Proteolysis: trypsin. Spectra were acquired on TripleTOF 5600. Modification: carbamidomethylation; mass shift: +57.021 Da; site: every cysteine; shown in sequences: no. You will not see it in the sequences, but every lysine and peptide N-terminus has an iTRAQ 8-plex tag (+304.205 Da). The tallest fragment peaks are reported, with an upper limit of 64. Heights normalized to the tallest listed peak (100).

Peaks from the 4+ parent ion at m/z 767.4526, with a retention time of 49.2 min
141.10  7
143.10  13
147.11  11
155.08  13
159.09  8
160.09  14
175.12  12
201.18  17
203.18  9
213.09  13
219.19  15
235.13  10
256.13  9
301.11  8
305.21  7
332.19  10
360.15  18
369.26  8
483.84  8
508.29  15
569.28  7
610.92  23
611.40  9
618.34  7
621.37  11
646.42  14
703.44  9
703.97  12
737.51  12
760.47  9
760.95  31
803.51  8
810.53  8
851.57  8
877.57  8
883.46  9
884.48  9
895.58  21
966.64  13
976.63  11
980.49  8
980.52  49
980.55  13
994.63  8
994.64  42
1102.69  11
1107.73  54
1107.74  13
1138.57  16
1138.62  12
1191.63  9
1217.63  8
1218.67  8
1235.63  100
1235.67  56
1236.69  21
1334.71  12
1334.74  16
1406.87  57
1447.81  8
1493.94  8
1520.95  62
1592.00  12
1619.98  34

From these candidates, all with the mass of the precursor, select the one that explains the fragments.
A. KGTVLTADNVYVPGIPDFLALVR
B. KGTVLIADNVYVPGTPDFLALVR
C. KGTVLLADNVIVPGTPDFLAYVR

It's C: KGTVLLADNVIVPGTPDFLAYVR.

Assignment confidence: 99%
Fragment ions: [(175.12, "y1+"), (213.09, "PD internal"), (256.13, "PGT internal"), (332.19, "FLA internal"), (360.15, "PDF internal"), (369.26, "b1++"), (508.29, "y4+"), (610.92, "b6++"), (621.37, "y5+"), (646.42, "b7++"), (737.51, "b1+"), (760.95, "b9++"), (877.57, "b3-H2O+"), (883.46, "y7+"), (895.58, "b3+"), (976.63, "b4-H2O+"), (980.52, "y8+"), (994.64, "b4+"), (1107.73, "b5+"), (1138.57, "y10+"), (1217.63, "y11-H2O+"), (1235.63, "y11+"), (1334.71, "y12+"), (1406.87, "b8+"), (1447.81, "y13+"), (1520.95, "b9+"), (1592.00, "a10+"), (1619.98, "b10+")]